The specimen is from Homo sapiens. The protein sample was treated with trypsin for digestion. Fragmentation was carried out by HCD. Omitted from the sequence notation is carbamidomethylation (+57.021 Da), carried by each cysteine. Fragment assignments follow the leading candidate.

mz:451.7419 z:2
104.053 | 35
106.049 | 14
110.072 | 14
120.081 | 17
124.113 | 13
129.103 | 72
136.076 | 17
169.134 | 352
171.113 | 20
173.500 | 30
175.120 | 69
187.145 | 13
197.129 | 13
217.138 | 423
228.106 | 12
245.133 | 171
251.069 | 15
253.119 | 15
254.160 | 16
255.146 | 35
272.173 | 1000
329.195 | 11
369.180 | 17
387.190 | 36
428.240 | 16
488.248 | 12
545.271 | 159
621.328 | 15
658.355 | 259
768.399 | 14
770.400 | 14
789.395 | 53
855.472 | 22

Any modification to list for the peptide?
No, none to report.

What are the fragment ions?
272.173 (y2); 217.138 (a2); 658.355 (y6); 245.133 (b2); 545.271 (y5); 175.120 (y1); 789.395 (y7); 387.190 (internal IGTD); 255.146 (y2-17); 104.053 (immonium M); 171.113 (internal IG); 254.160 (y2-18); 488.248 (y4)

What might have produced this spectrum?
LMIGTDPR 99%

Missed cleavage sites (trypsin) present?
None.